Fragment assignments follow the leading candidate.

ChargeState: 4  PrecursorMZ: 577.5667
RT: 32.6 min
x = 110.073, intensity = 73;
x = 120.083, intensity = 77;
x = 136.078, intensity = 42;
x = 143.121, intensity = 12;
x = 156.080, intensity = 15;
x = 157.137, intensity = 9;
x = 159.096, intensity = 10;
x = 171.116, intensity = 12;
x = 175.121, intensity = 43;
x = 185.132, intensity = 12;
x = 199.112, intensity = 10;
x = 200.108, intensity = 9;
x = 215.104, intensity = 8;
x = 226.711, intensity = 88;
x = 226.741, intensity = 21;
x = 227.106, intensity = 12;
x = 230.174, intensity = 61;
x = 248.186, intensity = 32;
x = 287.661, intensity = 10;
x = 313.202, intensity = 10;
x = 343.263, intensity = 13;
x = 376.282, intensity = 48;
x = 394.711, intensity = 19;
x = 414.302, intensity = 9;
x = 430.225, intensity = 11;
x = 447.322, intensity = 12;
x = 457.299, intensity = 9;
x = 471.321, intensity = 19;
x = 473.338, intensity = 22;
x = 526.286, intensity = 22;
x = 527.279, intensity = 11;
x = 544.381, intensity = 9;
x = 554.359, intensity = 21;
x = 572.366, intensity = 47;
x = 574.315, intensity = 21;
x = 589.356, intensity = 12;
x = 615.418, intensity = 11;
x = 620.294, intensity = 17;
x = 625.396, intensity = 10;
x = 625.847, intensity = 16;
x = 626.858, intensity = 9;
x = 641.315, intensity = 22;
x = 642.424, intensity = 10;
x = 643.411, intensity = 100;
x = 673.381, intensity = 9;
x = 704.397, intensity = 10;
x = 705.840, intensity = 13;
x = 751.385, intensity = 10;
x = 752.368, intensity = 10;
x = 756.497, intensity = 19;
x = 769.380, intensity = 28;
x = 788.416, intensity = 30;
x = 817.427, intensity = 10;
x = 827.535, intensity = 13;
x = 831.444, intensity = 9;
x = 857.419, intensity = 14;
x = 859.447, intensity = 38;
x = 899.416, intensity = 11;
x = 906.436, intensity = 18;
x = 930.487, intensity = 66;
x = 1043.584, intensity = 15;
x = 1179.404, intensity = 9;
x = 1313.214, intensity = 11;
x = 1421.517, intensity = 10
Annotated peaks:
* 175.121 = y_1
* 526.286 = y_4
* 641.315 = y_5
* 769.380 = y_6
* 906.436 = y_7
* 620.294 = y_10²⁺
* 414.302 = b_2
* 471.321 = b_3
* 572.366 = b_4
* 643.411 = b_5
* 756.497 = b_6
* 827.535 = b_7
* 673.381 = b_18³⁺
* 859.447 = y_16-H2O²⁺
* 554.359 = b_4-H2O
* 625.396 = b_5-H2O
* 544.381 = a_4
* 615.418 = a_5
* 143.121 = int LG-CO
* 157.137 = int AL-CO
* 171.116 = int LG
* 185.132 = int AL
* 200.108 = int AAG
* 215.104 = int DV
* 110.073 = imm. H
* 120.083 = imm. F
* 230.174 = intact tag
Best candidate: (tmt)-ALGTALAAGIADFHQDVHDR
Posterior probability: 0.98
Modifications: a TMT 6/10/11-plex tag on the N-terminus
Molecular formula: C98[13C]4H160N29[15N]O31
Monoisotopic mass: 2306.1970 Da
Precursor error: +17.6 ppm
Matched intensity: 51%
Bond coverage: 13 of 19
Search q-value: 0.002
Neutral mass: 2306.238 Da
Residues whose order the peaks leave open: A1-L2, A8-I10, A11-F13, V17-H18

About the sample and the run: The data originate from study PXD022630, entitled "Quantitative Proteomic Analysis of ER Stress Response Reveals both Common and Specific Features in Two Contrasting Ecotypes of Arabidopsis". The sample was taken from Arabidopsis thaliana. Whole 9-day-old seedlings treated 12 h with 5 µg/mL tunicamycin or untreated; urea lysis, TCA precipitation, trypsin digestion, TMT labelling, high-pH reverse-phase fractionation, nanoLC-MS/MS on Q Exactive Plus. Sample conditions: material: whole seedlings. The digestion used trypsin. The peptide ions were fragmented by HCD.